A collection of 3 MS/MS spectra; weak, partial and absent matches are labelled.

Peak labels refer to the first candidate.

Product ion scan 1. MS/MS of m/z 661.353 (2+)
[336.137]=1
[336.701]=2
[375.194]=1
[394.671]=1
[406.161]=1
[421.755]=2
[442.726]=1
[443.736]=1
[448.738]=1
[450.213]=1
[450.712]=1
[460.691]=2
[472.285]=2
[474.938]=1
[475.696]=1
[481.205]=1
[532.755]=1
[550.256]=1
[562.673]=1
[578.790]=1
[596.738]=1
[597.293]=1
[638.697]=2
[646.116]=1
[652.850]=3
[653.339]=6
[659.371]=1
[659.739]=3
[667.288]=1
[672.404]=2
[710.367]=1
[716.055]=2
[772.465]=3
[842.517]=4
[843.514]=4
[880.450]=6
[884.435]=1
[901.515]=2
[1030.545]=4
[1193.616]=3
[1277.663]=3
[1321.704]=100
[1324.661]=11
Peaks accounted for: {"659.371": "y6", "772.465": "y7 +L", "901.515": "y8 +E", "1030.545": "y9 +E", "1193.616": "y10 +Y", "550.256": "b4", "652.850": "prec-NH3^2+", "1321.704": "prec"}
First choice: KYEELQVTVGR
Est. probability: 75%

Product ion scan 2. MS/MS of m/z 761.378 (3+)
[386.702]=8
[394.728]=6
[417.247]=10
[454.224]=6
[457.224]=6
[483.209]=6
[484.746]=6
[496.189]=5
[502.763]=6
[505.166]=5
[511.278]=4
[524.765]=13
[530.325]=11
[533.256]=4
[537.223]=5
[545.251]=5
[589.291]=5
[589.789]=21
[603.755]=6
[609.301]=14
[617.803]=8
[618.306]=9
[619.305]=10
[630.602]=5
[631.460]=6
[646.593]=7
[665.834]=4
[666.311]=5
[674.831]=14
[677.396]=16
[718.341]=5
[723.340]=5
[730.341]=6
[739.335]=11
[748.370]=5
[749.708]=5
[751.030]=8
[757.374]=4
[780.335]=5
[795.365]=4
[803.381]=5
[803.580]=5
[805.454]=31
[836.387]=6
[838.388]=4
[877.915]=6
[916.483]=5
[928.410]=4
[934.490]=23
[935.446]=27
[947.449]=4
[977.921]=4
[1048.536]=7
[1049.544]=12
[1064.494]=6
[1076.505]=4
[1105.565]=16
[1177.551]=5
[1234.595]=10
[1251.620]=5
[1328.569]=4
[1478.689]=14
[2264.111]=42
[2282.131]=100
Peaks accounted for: {"484.746": "y8^2+", "533.256": "y9^2+ +D(-h2o)", "589.789": "y10^2+ +L", "935.446": "b19^2+", "2282.131": "prec"}
First choice: SGTSVGKVTATDLD(-h2o)EPDTLHTR
Est. probability: 25%

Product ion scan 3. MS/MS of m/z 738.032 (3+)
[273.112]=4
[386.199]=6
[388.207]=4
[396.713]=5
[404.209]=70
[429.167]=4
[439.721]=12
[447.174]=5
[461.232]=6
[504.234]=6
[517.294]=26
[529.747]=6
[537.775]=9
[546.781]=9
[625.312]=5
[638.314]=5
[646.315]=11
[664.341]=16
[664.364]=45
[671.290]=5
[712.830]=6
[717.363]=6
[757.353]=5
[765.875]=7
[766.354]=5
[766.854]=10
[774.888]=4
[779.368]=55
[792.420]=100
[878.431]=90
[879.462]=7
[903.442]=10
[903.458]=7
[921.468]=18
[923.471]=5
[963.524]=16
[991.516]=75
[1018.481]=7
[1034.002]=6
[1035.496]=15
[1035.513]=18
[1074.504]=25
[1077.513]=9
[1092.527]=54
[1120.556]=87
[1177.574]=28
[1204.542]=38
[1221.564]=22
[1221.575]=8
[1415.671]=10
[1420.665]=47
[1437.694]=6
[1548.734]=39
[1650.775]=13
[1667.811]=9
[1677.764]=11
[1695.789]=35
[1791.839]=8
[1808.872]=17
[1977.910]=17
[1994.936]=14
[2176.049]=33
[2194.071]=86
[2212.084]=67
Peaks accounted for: {"404.209": "y4", "517.294": "y5 +I", "664.364": "y6 +F", "792.420": "y7 +Q", "396.713": "y7^2+", "921.468": "y8 +E", "461.232": "y8^2+", "1035.513": "y9 +N", "1092.527": "y10 +G", "1221.575": "y11 +E", "717.363": "y13^2+ +VL", "774.888": "y14^2+ +D", "638.314": "y17^3+ +HNI", "664.341": "b6", "779.368": "b7 +D", "878.431": "b8 +V", "439.721": "b8^2+", "991.516": "b9 +L", "1120.556": "b10 +E", "1177.574": "b11 +G", "646.315": "b12^2+ +N", "1420.665": "b13 +E", "1548.734": "b14 +Q", "1695.789": "b15 +F", "1808.872": "b16 +I", "1994.936": "b18 +N(deam)A", "386.199": "y4-H2O", "388.207": "y7-NH3^2+", "903.458": "y8-H2O", "1018.481": "y9-NH3", "1074.504": "y10-H2O", "1204.542": "y11-NH3", "766.354": "b14-NH3^2+", "1677.764": "b15-H2O", "1791.839": "b16-NH3", "1977.910": "b18-NH3", "963.524": "a9", "2212.084": "prec"}
First choice: LGEHNIDVLEGNEQFIN(deam)AAK
Est. probability: 95%
Explained intensity: 78%
Bonds covered: 13 of 19
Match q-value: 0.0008
Protein: Trypsin (P00761)

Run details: The sample is from Homo sapiens. Proteins were digested with trypsin. The measurements used timsTOF Pro as the mass spectrometer and CID for fragmentation.